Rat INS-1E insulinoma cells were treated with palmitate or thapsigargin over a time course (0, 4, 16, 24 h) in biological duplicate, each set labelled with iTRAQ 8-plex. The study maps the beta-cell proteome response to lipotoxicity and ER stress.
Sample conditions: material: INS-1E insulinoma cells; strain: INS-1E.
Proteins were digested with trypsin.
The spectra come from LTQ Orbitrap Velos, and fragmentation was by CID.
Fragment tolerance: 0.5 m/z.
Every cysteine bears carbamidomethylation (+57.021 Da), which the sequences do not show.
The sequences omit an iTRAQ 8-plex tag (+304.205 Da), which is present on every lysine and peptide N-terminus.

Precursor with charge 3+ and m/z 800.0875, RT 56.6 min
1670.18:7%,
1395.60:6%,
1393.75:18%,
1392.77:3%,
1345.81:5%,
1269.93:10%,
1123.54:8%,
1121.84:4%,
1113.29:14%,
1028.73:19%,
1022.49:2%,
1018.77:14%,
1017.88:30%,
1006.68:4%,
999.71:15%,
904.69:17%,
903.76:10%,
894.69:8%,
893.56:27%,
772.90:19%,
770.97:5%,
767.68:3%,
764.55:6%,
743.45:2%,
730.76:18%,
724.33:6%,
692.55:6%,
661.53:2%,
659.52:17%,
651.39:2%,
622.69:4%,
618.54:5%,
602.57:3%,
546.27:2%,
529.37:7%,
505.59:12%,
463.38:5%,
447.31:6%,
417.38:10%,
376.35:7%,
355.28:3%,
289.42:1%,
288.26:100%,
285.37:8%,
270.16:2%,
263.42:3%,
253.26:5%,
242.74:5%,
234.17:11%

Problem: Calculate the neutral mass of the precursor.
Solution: The value is 2397.241 Da, the product of (m/z − 1.00728) and 3.

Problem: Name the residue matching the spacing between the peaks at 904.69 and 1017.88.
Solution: It works out to 113.19, which fits leucine or isoleucine (L/I) (residue mass 113.08).

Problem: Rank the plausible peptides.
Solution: GAGGEDLIM[Oxidation]LDIYAIEELR
Probability: 0.99

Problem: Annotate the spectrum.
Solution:
m/z 288.26: y2
m/z 1017.88: b8
m/z 893.56: y7
m/z 730.76: y6
m/z 659.52: y5
m/z 904.69: b7
m/z 999.71: b8-18
m/z 1018.77: b8 isotope
m/z 417.38: y3
m/z 894.69: y7 isotope
m/z 447.31: y7^2+
m/z 1006.68: y8
m/z 1121.84: y9
m/z 1392.77: b11
m/z 546.27: y4